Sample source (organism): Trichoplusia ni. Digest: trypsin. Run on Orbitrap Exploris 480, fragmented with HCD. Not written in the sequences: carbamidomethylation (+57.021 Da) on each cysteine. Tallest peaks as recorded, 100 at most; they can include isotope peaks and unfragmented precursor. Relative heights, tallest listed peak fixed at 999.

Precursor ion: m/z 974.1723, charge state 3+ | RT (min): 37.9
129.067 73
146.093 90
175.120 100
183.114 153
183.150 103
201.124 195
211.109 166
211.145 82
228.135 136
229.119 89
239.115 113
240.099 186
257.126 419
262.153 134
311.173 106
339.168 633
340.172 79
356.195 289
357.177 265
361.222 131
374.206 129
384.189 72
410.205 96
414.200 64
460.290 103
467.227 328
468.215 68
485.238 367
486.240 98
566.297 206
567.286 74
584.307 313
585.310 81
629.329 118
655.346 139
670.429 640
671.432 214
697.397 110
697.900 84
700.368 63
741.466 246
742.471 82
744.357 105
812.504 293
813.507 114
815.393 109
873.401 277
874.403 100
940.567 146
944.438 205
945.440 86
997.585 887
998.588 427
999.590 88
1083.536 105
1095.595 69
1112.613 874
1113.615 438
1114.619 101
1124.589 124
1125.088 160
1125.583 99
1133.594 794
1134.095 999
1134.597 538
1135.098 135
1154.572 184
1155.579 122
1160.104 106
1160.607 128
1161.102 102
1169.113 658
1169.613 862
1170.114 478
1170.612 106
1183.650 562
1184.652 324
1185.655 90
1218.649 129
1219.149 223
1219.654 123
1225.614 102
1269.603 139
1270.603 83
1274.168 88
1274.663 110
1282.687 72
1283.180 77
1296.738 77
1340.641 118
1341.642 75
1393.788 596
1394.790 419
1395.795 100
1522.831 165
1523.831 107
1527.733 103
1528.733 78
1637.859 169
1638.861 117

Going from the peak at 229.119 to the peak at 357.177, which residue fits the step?
The gap amounts to 128.058; the matching residue is glutamine (Q) at residue mass 128.059.

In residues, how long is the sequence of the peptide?
Residues: 28.

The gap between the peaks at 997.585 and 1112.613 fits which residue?
Taking the difference yields 115.028, in agreement with asparagine (N) with deamidation, residue mass 115.027.

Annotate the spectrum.
175.120 y1 | 183.150 int(PI-28) | 201.124 a2 | 211.109 b2-18 | 211.145 int(PI) | 228.135 int(VQ) | 229.119 b2 | 257.126 int(QQ) | 262.153 y2 | 339.168 b3-18 | 340.172 b3-18+i | 356.195 int(VQQ) | 357.177 b3 | 361.222 y3 | 384.189 int(APTN) | 414.200 int(PTNT) | 460.290 y4 | 467.227 b4-18 | 468.215 b4-17 | 485.238 b4 | 486.240 b4+i | 566.297 b5-18 | 567.286 b5-17 | 584.307 b5 | 585.310 b5+i | 629.329 int(PTNTSK) | 655.346 b6 | 670.429 y6 | 671.432 y6+i | 697.397 y14^2 | 697.900 y14^2+i | 741.466 y7 | 742.471 y7+i | 812.504 y8 | 813.507 y8+i | 940.567 y9 | 997.585 y10 | 998.588 y10+i | 999.590 y10+2i | 1095.595 y11-17 | 1112.613 y11 | 1113.615 y11+i | 1114.619 y11+2i | 1124.589 y22-18^2 | 1125.088 y22-18^2+i | 1125.583 y22-18^2+2i | 1133.594 y22^2 | 1134.095 y22^2+i | 1134.597 y22^2+2i | 1135.098 y22^2+3i | 1160.104 y23-18^2 | 1160.607 y23-18^2+i | 1161.102 y23-18^2+2i | 1169.113 y23^2 | 1169.613 y23^2+i | 1170.114 y23^2+2i | 1170.612 y23^2+3i | 1183.650 y12 | 1184.652 y12+i | 1185.655 y12+2i | 1218.649 y24^2 | 1219.149 y24^2+i | 1219.654 y24^2+2i | 1274.168 y25-17^2 | 1274.663 y25-17^2+i | 1282.687 y25^2 | 1283.180 y25^2+i | 1296.738 y13 | 1393.788 y14 | 1394.790 y14+i | 1395.795 y14+2i | 1522.831 y15 | 1523.831 y15+i | 1527.733 b14 | 1528.733 b14+i | 1637.859 y16 | 1638.861 y16+i

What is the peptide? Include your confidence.
EVQQVAPTNTSKDEPIAN[+0.9840]GQAAPIVVSR 99%

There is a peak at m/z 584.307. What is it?
m/z 584.307 = b5; the first 5 residues (EVQQV), charge 1+.

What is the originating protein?
Venom dipeptidyl peptidase 4 (LOC113501552, A0A7E5WD01), residues 469 to 496.

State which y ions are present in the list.
y1, y2, y3, y4, y6, y7, y8, y9, y10, y11, y12, y13, y14, y15, y16, y22, y23, y24 and y25.

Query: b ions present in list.
b2, b3, b4, b5, b6 and b14.